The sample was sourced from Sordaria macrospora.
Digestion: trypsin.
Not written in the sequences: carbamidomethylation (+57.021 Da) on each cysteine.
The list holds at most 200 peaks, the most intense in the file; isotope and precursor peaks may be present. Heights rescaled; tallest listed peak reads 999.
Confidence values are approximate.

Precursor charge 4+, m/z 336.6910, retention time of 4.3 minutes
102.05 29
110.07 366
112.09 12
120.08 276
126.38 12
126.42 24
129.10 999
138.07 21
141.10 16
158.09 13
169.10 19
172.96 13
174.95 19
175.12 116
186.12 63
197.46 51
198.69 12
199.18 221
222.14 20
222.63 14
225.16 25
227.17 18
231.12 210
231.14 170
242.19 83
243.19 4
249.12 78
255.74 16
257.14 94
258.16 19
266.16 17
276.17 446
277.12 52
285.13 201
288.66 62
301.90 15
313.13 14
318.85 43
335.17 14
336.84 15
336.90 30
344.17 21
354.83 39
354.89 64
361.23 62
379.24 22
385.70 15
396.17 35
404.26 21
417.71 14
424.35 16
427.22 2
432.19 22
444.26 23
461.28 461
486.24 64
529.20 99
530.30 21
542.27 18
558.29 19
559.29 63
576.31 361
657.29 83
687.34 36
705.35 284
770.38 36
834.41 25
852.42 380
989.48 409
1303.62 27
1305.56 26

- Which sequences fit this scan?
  {"LLKHFEN[Deamidated]GKTR": "almost certain"}

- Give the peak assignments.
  {"175.12": "y1", "276.17": "y2", "404.26": "y3", "461.28": "y4", "231.14": "y4^2", "576.31": "y5", "288.66": "y5^2", "705.35": "y6", "852.42": "y7", "989.48": "y8", "559.29": "y9^2", "227.17": "b2", "158.09": "y1-17", "258.16": "y2-18", "444.26": "y4-17", "222.14": "y4-18^2", "222.63": "y4-17^2", "687.34": "y6-18", "344.17": "y6-18^2", "834.41": "y7-18", "486.24": "y8-18^2", "199.18": "a2", "186.12": "int GK", "242.19": "int LK", "249.12": "int FE-28", "257.14": "int HF-28", "266.16": "int KH", "277.12": "int FE", "285.13": "int HF", "379.24": "int LKH", "529.20": "int HFEN[Deamidated]", "542.27": "int KHFE", "102.05": "imm(E)", "110.07": "imm(H)", "112.09": "imm(R-17)", "120.08": "imm(F)", "243.19": "int LK 13C"}